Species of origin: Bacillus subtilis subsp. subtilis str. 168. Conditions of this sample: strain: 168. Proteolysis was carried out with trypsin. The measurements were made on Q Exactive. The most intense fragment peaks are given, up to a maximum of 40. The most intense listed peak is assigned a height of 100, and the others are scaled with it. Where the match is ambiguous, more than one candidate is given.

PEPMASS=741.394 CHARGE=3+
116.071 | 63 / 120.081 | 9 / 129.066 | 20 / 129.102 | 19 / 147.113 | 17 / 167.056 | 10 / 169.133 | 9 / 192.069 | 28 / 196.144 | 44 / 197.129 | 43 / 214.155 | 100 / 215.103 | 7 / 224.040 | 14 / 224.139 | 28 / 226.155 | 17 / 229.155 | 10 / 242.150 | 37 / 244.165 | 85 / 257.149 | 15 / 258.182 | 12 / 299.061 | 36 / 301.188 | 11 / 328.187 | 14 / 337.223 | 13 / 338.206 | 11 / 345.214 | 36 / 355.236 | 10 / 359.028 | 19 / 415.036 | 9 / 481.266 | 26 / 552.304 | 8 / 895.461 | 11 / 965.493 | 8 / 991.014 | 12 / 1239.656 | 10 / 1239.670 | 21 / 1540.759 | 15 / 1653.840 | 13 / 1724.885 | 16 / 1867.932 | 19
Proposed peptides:
1) QILE[Methyl]AIGEDPNREGLLDTPK (toss-up, 40%)
2) none of these (toss-up, 60%)
Assignments: 129.10 (y1-H2O), 147.11 (y1), 214.16 (a2), 215.10 (internal E[Methyl]A), 224.14 (b2-H2O), 226.16 (y2-H2O), 229.16 (internal LE[Methyl]-CO), 242.15 (b2), 244.17 (y2), 257.15 (internal LE[Methyl]), 328.19 (y3-NH3), 337.22 (b3-H2O), 338.21 (b3-NH3), 345.21 (y3), 355.24 (b3), 481.27 (b4-NH3), 552.30 (b5-NH3), 965.49 (b9-H2O), 991.01 (y18^2), 1239.67 (y11), 1540.76 (y14), 1653.84 (y15), 1724.89 (y16), 1867.93 (y17)